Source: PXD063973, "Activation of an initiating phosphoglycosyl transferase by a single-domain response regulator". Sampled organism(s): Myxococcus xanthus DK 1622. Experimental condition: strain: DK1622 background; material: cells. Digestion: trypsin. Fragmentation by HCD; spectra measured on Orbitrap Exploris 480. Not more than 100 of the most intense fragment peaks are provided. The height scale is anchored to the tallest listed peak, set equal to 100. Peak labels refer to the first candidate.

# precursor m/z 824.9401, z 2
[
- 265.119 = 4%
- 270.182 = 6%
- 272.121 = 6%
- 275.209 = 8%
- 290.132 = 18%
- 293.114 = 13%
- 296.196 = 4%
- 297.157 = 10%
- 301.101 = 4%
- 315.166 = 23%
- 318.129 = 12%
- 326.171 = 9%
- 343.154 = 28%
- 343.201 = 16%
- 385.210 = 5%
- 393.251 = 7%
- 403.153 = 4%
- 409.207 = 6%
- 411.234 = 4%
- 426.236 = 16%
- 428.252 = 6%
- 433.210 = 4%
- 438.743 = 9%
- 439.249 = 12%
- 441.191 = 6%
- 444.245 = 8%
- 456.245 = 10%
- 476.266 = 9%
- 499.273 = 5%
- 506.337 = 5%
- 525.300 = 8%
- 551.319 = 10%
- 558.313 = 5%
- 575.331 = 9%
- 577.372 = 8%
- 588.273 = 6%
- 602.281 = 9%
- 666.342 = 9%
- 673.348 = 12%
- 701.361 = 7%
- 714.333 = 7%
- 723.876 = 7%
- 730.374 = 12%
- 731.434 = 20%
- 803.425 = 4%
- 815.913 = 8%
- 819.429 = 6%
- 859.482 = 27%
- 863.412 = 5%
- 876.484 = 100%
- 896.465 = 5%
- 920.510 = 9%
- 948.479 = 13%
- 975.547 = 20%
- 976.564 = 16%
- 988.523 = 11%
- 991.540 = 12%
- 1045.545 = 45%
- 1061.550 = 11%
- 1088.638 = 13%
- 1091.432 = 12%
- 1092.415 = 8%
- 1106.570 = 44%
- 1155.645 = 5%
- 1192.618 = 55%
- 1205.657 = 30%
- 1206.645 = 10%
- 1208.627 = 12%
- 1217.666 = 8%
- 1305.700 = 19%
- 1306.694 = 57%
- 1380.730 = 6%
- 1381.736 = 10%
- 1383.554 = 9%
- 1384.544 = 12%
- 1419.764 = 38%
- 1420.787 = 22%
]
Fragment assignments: {"1306.694": "y12", "1106.570": "y10", "1419.764": "y13", "1205.657": "y11", "343.201": "b3", "426.236": "b4-18", "991.540": "y9", "920.510": "y8", "326.171": "b3-17", "525.300": "b5-18", "577.372": "y5", "444.245": "b4", "393.251": "y3", "506.337": "y4"}
Call: TQLTVDADEVALFVK [confident, 99%]
Calculated mass: 1647.8720 Da
Precursor mass error: -3.8 ppm
Cleavages seen: 9 of 14
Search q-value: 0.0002
Taxon: Myxococcus xanthus
Precursor neutral mass: 1647.866 Da